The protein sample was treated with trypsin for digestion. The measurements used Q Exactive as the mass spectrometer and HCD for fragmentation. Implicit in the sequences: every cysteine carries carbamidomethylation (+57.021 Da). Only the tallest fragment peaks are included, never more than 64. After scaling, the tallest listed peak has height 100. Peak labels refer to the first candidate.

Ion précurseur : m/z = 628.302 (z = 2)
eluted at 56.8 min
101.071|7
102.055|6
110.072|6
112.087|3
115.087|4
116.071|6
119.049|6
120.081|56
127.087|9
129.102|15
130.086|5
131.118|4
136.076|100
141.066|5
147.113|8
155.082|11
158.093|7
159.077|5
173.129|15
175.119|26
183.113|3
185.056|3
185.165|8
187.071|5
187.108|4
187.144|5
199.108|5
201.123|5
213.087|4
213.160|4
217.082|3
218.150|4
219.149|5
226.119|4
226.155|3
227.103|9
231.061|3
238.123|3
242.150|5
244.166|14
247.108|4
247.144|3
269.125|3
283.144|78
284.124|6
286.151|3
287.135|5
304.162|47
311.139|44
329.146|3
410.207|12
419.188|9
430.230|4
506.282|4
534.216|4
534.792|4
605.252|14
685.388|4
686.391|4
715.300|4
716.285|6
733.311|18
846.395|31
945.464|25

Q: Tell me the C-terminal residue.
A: Arginine, R.

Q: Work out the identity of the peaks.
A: [(101.071, "immonium Q"), (102.055, "immonium E"), (112.087, "immonium R-NH3"), (120.081, "immonium F"), (136.076, "immonium Y"), (158.093, "y1-NH3"), (159.077, "int(AD-CO)"), (175.119, "y1"), (185.165, "int(VL-CO)"), (187.071, "int(AD)"), (213.160, "int(VL)"), (219.149, "int(FV-CO)"), (231.061, "int(DD)"), (242.150, "int(LQ)"), (247.144, "int(FV)"), (283.144, "a2"), (286.151, "y2-H2O"), (287.135, "y2-NH3"), (304.162, "y2"), (311.139, "b2"), (410.207, "b3"), (419.188, "y3"), (534.216, "y4"), (605.252, "y5"), (715.300, "y6-H2O"), (716.285, "y6-NH3"), (733.311, "y6"), (846.395, "y7"), (945.464, "y8")]

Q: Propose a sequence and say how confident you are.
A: YFVLQADDER
Estimated probability: 0.99
Lower-ranked matches: nothing close

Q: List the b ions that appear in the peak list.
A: b2 and b3.

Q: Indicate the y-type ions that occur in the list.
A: y1, y2, y3, y4, y5, y6, y7 and y8.

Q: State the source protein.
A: Profilin (A0A5S6PF87), residues 68 to 77 (not unique: other genes encoding it, 1).

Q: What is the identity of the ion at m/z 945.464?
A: The ion y8 gives the peak at m/z 945.464; it corresponds to the last 8 residues (VLQADDER), charge 1+.